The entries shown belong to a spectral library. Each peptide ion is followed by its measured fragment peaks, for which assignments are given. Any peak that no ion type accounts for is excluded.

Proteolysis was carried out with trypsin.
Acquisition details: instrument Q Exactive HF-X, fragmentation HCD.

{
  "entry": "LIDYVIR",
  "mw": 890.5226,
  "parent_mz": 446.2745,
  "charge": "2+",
  "MZ": [136.077,158.095,175.121,199.183,227.178,229.121,251.106,271.180,279.101,288.206,342.207,370.249,378.171,387.277,550.342,647.357,648.346,665.370,778.455],
  "int": [124,15,118,710,108,16,17,56,41,41,34,21,51,53,291,17,25,999,157],
  "assignment": ["Y immonium","y1-NH3","y1","a2","b2","internal ID","internal DY-CO","y2-NH3","internal DY","y2","b3","y3-NH3","internal DYV","y3","y4","y5-H2O","y5-NH3","y5","y6"]
}
Match confidence: secure

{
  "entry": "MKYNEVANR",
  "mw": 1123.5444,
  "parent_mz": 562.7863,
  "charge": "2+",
  "MZ": [104.054,136.077,175.121,260.146,360.205,423.213,459.274,497.265,554.276,588.317,702.363,865.427,993.515],
  "int": [150,141,160,255,111,162,160,272,73,172,342,999,62],
  "assignment": ["M immonium","Y immonium","y1","b2","y3","b3","y4","y8 2+","precursor-NH3 2+","y5","y6","y7","y8"]
}
Match confidence: secure